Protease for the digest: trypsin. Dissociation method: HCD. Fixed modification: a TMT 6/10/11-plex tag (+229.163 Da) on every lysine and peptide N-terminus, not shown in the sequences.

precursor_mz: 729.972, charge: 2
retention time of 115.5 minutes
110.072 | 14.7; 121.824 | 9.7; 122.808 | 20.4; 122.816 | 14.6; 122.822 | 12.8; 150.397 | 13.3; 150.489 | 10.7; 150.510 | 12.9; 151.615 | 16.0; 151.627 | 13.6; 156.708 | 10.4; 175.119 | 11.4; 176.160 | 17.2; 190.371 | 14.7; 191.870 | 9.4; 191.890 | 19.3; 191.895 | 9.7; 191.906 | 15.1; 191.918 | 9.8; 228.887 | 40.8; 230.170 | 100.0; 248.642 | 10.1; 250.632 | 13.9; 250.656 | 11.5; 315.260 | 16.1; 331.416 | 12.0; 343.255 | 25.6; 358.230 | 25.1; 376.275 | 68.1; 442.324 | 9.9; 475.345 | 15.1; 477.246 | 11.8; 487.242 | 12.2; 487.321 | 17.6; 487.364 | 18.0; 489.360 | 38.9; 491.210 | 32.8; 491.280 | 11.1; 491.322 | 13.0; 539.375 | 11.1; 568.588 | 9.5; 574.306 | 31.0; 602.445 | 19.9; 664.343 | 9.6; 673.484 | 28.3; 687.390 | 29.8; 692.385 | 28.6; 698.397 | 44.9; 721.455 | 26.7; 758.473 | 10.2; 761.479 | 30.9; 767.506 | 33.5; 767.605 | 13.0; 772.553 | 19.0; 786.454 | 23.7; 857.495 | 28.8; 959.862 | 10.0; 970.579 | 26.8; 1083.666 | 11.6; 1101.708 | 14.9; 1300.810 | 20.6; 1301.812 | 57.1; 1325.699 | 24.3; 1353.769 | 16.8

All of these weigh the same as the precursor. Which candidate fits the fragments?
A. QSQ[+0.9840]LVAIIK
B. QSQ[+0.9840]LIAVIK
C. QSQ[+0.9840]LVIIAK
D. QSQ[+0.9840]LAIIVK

QSQ[+0.9840]LVAIIK, listed as A. Matching b and y ions: 13 for A, 9 for B, 9 for C and 8 for D.

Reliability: 0.98
Ions assigned: 230.17 -> intact tag, 376.28 -> y1, 489.36 -> y2, 574.31 -> b3, 687.39 -> b4, 857.50 -> b6, 673.48 -> y4, 970.58 -> b7, 721.46 -> prec-NH3²⁺, 358.23 -> b1, 786.45 -> b5, 602.45 -> y3, 772.55 -> y5, 1101.71 -> y8, 1083.67 -> b8